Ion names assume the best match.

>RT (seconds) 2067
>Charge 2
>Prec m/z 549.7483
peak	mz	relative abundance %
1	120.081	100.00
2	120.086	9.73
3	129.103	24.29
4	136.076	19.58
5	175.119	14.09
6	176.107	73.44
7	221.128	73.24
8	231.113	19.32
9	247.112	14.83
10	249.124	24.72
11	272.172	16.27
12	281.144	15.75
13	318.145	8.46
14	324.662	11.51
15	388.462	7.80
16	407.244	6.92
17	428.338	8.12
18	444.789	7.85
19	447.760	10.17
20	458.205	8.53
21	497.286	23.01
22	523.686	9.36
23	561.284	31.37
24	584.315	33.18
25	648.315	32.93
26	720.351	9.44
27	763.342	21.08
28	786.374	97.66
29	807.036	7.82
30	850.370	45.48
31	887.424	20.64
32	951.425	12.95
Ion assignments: 175.12: y1+ +R; 561.28: y5+; 281.14: y5++; 648.32: y6+ +S; 324.66: y6++; 763.34: y7+ +D; 850.37: y8+ +S; 951.43: y9+ +T; 249.12: b2+ +FT; 497.29: y5-CH4SO+; 584.32: y6-CH4SO+; 786.37: y8-CH4SO+; 887.42: y9-CH4SO+; 231.11: b2-H2O+; 318.15: b3-H2O+; 221.13: a2+; 120.08: immonium F
Sequence: FTSDSPM(ox)AAR (confidence 0.99)
Modified residues: oxidation on M7
Monoisotopic mass: 1097.4812 Da
From protein: Smoothelin (SMTN, P53814)
Residues: 337-346
Species: Homo sapiens
Observed mass: 1097.482 Da
Order taken from the database: P6-A9

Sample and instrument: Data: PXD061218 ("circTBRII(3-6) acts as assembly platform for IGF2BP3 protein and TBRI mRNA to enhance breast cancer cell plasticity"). Sample source (organism): Homo sapiens. Sample details: strain: MDA-MB-231; material: cell lysate; extract: RNA pull-down with biotinylated antisense probe, on-bead tryptic digest. Digestion protease: trypsin. MS2 spectra: HCD, acquired on Orbitrap Exploris 480.